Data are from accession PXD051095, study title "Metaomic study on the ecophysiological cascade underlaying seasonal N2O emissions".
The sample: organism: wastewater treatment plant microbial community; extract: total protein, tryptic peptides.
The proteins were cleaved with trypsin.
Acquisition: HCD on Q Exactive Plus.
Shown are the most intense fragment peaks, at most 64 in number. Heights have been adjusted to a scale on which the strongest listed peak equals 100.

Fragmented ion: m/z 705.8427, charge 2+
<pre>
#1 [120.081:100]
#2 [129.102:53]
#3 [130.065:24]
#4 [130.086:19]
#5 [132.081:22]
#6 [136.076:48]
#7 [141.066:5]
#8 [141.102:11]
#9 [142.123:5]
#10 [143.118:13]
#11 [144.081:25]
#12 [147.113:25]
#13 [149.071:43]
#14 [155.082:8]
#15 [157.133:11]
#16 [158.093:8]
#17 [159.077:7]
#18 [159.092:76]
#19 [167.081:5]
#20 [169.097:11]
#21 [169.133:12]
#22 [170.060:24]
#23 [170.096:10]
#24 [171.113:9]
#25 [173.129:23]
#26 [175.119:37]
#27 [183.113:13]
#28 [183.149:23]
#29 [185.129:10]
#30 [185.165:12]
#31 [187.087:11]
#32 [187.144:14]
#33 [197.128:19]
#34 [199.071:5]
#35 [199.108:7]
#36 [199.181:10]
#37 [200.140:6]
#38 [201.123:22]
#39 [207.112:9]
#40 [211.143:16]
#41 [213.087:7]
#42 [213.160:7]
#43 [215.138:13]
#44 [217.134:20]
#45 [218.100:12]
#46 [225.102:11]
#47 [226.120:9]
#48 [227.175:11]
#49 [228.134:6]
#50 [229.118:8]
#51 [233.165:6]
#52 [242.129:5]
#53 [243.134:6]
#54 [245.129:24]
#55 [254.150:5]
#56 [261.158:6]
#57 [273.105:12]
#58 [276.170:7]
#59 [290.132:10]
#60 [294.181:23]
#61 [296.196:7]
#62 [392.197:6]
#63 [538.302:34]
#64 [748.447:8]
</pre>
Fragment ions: y_1 +K at 147.11; y_2 +F at 294.18; y_4 +PF at 538.30; y_6 +PL at 748.45; y_1-H2O at 129.10; y_1-NH3 at 130.09; y_2-H2O at 276.17; a_2 at 290.13; internal PFF at 392.20; immonium F at 120.08; immonium W at 159.09
Putative IDs:
#1 WMDTEPLPFFK (confidence 90%)
Modified residues: none
Chemical formula: C69H95N13O17S
Calculated mass: 1409.6690 Da
Error: +1.3 ppm
Intensity explained: 34%
Measured neutral mass: 1409.671 Da
Residues the ladder does not order: W1-E5, P6-L7, P8-F9